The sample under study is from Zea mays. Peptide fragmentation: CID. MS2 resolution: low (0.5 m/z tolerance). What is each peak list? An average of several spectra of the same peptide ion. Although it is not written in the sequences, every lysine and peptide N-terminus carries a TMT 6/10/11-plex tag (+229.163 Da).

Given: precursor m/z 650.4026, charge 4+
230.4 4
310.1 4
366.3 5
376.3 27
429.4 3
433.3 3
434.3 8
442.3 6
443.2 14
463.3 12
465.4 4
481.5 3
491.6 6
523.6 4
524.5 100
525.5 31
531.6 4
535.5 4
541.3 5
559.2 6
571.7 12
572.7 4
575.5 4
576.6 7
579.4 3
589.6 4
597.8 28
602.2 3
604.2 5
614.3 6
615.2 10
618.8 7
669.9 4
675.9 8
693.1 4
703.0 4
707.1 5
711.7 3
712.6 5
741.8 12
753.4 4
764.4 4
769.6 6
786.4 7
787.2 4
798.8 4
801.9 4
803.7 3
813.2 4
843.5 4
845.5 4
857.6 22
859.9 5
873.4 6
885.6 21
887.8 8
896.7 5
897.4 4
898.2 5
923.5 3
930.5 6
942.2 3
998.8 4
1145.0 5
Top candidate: ALGVDTVPVLVGPVSYLLLSK - 0.90
Modified residues: only the fixed ones
Chemical formula: C117[13C]8H210N24[15N]2O32
Calculated mass: 2597.5814 Da
Bond coverage: 6 of 20
Stretches of unproven order: A1-T6, P8-L10, V11-G12, P13-L19
What each peak is: y1 at 376.3 | a3 or b7^2 at 443.2 | y2 at 463.3 | b10^2 at 597.8 | b12^2 at 675.9 | y11^2 at 703.0 | b6 at 786.4 | b6 13C at 787.2 | y14^2 at 857.6 | b7 at 885.6